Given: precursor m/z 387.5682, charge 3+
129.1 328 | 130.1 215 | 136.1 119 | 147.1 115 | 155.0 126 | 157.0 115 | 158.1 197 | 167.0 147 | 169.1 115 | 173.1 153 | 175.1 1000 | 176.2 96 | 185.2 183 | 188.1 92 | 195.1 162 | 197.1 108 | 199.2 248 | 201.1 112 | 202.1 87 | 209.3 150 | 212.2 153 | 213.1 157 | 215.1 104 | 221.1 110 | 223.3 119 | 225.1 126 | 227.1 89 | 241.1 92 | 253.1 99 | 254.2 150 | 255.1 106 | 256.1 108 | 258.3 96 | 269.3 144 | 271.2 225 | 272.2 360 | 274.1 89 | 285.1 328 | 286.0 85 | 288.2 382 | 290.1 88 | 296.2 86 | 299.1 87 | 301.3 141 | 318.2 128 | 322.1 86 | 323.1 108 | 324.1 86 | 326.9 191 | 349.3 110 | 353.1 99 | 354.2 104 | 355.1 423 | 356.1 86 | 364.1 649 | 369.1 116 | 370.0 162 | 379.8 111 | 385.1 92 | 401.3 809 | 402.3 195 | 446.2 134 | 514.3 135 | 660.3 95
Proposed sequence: KM[+15.9949]GINSILLR (prob. 0.99)
Modified residues: oxidation on M2; Elemental formula: C50H93N15O14S; Calculated mass: 1159.6747 Da; Precursor error: +6.9 ppm; Matched intensity: 25%; Protein's organism: Rattus norvegicus; Observed mass: 1159.683 Da; Order taken from the database: K1-I4
Fragment assignments: 175.1 y1 +R, 288.2 y2 +L, 401.3 y3 +L, 514.3 y4 +I, 301.3 y5++ +S, 446.2 b4, 402.3 y3 isotope

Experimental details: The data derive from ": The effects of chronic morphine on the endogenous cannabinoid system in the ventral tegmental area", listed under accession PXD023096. The sample originates from Rattus norvegicus. Sample conditions: strain: Sprague Dawley; material: ventral tegmental area tissue; extract: RIPA lysate, SDS-PAGE in-gel trypsin digest. Instrument | Orbitrap Fusion Lumos. Low-resolution MS/MS; allow 0.5 m/z on fragment masses.